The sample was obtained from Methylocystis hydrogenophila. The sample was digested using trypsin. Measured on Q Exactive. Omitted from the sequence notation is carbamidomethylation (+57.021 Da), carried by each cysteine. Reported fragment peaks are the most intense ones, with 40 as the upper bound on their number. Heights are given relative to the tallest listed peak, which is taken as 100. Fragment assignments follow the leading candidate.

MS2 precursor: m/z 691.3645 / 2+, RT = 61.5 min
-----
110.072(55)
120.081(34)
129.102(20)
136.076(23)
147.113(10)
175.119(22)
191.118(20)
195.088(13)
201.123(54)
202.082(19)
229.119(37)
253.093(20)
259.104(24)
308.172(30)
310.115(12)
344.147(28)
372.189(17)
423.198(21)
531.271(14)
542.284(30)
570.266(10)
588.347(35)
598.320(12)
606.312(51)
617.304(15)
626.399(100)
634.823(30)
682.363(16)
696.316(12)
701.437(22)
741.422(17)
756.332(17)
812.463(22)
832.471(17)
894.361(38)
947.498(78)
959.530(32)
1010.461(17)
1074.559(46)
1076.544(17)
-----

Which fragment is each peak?
175.119 = y1 +R | 626.399 = y6 | 741.422 = y7 +D | 812.463 = y8 +A | 959.530 = y9 +F | 1074.559 = y10 +D | 606.312 = y11++ +H | 634.823 = y12++ +G | 308.172 = b3 +IGH | 423.198 = b4 +D | 570.266 = b5 +F | 756.332 = b7 +AD | 682.363 = precursor-H2O++ | 195.088 = internal-GH | 253.093 = internal-HD | 310.115 = internal-GHD | 110.072 = imm(H) | 120.081 = imm(F)

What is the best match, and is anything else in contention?
IGHDFADPALLGR (secure)

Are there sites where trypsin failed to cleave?
No, none.

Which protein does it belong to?
Ribonuclease 3 (rnc, A0ABX6ELA9, Methylocystis rosea), residues 16 to 28.

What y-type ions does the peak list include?
y1, y6, y7, y8, y9, y10, y11 and y12.